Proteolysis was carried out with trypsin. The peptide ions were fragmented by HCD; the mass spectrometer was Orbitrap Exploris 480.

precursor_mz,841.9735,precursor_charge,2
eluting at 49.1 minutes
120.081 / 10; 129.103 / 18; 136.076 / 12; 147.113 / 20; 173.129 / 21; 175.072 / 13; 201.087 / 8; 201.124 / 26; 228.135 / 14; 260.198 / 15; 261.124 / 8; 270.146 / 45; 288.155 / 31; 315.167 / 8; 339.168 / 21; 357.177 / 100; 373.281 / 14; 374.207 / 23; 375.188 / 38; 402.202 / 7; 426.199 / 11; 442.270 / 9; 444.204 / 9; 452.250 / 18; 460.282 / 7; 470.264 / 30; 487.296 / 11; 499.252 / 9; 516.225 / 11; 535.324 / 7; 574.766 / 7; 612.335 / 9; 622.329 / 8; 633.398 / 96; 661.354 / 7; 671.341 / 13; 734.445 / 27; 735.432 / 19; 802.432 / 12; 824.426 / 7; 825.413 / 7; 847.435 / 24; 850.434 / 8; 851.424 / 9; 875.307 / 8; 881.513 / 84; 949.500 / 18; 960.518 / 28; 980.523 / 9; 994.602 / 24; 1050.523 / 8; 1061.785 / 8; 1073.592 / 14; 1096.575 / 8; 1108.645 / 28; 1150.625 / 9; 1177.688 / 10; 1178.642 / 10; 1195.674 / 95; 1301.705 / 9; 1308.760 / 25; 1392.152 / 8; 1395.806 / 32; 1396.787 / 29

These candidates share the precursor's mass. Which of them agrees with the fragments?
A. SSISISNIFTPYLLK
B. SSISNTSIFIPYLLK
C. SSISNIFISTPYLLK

Candidate A. Number of matched b and y ions: 15 for A, 9 for B and 11 for C.

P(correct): 99%
Interpreted peaks: 357.177 = b4-H2O; 633.398 = y5; 1195.674 = y10; 881.513 = y7; 270.146 = b3-H2O; 375.188 = b4; 288.155 = b3; 470.264 = b5-H2O; 1108.645 = y9; 734.445 = y6; 201.124 = internal SI; 1308.760 = y11; 994.602 = y8; 374.207 = internal PYL; 173.129 = internal SI-CO; 147.113 = y1; 949.500 = b9; 129.103 = y1-H2O; 260.198 = y2; 228.135 = internal NI; 373.281 = y3; 671.341 = b7-H2O; 175.072 = b2; 802.432 = b8; 136.076 = immonium Y; 1178.642 = y10-NH3; 120.081 = immonium F; 315.167 = internal ISN; 261.124 = internal PY; 402.202 = internal SISN